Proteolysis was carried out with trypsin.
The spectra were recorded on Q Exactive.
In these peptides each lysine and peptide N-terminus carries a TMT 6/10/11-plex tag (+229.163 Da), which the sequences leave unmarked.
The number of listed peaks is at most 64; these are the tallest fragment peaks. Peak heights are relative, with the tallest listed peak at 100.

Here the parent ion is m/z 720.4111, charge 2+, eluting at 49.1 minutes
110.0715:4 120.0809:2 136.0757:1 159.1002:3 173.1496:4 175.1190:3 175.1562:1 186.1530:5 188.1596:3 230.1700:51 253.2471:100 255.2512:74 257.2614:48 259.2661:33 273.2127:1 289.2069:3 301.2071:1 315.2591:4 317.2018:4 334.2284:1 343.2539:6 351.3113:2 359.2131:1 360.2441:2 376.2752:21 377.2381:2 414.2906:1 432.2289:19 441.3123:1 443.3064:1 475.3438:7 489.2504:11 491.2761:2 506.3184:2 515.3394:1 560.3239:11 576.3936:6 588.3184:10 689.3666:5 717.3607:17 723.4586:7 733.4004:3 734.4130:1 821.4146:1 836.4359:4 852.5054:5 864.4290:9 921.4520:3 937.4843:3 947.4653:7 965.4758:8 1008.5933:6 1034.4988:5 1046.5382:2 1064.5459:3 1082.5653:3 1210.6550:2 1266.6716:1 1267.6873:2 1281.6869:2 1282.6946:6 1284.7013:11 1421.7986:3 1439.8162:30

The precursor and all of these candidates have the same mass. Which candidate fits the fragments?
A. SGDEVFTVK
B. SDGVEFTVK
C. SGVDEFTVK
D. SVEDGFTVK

Candidate B: SDGVEFTVK. Matching the b and y ions to the spectrum gives 10 for A, 14 for B, 11 for C and 9 for D.

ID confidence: 99%
What each peak is:
  376.2752 y1
  475.3438 y2
  576.3936 y3
  723.4586 y4
  852.5054 y5
  1008.5933 y7
  317.2018 b1
  432.2289 b2
  489.2504 b3
  588.3184 b4
  717.3607 b5
  864.4290 b6
  965.4758 b7
  1064.5459 b8
  947.4653 b7-H2O
  1046.5382 b8-H2O
  289.2069 a1
  560.3239 a4
  689.3666 a5
  836.4359 a6
  937.4843 a7
  1439.8162 precursor
  120.0809 immonium F
  230.1700 whole tag